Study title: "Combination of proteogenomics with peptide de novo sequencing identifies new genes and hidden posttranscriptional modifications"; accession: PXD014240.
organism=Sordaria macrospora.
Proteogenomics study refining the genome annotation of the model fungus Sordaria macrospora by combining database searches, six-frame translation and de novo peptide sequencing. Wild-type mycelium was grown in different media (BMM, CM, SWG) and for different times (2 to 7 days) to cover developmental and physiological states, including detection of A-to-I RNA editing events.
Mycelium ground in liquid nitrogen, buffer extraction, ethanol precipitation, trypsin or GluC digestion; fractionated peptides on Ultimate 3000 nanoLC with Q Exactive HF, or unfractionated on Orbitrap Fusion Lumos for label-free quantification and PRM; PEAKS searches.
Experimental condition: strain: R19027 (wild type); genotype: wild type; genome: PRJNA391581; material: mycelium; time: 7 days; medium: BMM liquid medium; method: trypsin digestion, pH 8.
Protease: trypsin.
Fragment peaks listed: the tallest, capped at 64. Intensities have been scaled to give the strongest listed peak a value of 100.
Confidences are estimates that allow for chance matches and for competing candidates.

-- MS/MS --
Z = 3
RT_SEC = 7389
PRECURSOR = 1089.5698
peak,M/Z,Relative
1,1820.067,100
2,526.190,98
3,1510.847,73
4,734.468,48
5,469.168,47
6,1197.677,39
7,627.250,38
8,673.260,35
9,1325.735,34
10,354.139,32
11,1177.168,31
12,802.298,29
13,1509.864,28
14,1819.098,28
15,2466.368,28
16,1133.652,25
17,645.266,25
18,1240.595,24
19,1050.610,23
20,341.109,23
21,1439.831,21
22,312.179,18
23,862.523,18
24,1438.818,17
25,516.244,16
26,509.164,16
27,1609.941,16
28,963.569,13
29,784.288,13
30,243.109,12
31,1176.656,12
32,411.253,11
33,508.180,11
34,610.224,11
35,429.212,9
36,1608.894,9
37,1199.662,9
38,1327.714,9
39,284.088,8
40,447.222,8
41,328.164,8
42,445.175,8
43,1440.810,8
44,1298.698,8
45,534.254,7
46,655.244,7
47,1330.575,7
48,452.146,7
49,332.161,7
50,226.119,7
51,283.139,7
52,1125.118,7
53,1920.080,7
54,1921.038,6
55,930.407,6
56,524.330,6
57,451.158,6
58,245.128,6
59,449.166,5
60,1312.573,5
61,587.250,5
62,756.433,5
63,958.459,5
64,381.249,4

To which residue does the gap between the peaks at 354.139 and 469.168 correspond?
gap=115.029; residue=aspartate (D); residue mass=115.027

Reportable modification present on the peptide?
Yes. Modification entry: cyclisation to pyroglutamate on the N-terminus.

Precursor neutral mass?
3265.688 Da, from (m/z − 1.00728) × 3.

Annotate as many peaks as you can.
mz,ion
312.179,y2
411.253,y3
524.330,y4
734.468,y6
862.523,y8
963.569,y9
1050.610,y10
1197.677,y11
1325.735,y12
1438.818,y13
1509.864,y14
1920.080,y18
1176.656,y22 2+
354.139,b4
469.168,b5
526.190,b6
673.260,b7
802.298,b8
451.158,b5-H2O
452.146,b5-NH3
508.180,b6-H2O
509.164,b6-NH3
655.244,b7-H2O
784.288,b8-H2O
1330.575,b13-NH3
645.266,a7
226.119,GAP internal
243.109,GGQ internal
245.128,PF internal
332.161,SPF internal
381.249,PLVA internal
447.222,GFEI internal
449.166,DGFE internal
1439.831,y13 isotope

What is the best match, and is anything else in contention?
(-17.03)-QGGQDGFEISPFTTPLVALQFSTGAPLLVHR
Chance of being right: 0.99

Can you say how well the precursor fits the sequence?
Theoretical m/z = 1089.5663, thus error = +3.2 ppm.